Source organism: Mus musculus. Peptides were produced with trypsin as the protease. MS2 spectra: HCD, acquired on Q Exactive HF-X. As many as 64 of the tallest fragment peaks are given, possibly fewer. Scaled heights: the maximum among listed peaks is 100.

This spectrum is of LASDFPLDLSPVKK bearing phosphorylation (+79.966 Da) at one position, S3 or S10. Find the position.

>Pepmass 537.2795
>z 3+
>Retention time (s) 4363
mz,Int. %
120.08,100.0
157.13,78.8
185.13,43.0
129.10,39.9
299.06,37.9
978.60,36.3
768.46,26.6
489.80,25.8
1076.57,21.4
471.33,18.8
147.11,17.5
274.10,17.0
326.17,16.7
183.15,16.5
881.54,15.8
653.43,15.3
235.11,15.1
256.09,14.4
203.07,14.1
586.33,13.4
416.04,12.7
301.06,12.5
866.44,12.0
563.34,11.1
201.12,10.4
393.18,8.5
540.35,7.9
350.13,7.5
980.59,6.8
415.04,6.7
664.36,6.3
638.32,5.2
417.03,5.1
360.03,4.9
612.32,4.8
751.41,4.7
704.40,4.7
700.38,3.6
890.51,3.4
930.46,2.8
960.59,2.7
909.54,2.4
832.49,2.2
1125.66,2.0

The signal assigned to y5 at 638.32, y7 at 866.44 and y9 at 1076.57 is compatible with S10 and not with S3. Answer: S10 (LASDFPLDLS(ph)PVKK).

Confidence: 0.99
Fragment ions:
ion	m/z
imm F	120.08
y1-H2O	129.10
y1	147.11
a2	157.13
b2	185.13
internal SD	203.07
internal ASD-H2O	256.09
internal ASD	274.10
internal PLD	326.17
internal SDF	350.13
y4	471.33
y9-H3PO4^2	489.80
y5-H3PO4	540.35
y10-H3PO4^2	563.34
y10^2	612.32
y5	638.32
y6-H3PO4	653.43
y12-H3PO4^2	664.36
y6	751.41
y7-H3PO4	768.46
y7	866.44
y8-H3PO4	881.54
y9-H3PO4	978.60
y9	1076.57
y10-H3PO4	1125.66